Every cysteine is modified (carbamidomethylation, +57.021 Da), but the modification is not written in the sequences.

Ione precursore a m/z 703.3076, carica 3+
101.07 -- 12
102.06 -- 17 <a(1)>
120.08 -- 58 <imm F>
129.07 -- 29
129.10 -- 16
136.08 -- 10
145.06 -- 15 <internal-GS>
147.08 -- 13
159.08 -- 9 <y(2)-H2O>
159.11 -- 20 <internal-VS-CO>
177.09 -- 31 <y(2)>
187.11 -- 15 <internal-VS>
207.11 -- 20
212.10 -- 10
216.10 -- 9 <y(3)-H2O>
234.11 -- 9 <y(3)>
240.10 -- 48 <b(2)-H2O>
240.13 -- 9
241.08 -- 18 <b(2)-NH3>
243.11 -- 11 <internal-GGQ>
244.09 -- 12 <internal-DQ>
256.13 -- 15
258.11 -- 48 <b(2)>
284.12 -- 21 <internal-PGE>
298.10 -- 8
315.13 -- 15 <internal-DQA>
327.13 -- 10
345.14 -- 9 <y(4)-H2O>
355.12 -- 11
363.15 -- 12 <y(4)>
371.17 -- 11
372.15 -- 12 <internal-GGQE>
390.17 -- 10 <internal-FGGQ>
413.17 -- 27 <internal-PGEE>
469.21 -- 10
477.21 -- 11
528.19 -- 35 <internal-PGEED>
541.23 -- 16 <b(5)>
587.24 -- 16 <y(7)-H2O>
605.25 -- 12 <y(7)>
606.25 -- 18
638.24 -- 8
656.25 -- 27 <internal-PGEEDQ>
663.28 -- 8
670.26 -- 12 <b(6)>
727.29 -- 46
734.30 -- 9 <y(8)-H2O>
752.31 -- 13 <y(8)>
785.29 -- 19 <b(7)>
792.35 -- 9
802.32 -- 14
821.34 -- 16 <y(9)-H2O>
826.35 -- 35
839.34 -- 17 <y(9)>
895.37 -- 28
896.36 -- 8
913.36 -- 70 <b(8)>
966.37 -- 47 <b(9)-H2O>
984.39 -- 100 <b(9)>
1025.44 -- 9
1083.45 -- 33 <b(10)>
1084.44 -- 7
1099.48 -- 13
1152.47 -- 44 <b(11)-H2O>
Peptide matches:
- EQPGEEDQAVSVSFGGQEGSA: very high
Mods: none
Monoisotopic mass: 2106.8978 Da
Share of listed intensity explained: 69%
Bond coverage: 13 of 20
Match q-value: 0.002
Species: Mus musculus
Neutral mass: 2106.901 Da

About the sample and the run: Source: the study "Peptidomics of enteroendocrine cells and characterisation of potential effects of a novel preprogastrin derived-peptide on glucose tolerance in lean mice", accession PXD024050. Organism(s): Mus musculus. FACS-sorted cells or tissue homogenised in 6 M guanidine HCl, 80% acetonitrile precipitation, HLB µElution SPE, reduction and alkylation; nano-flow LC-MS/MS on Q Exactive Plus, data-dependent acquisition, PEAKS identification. The peptides were measured without protease digestion.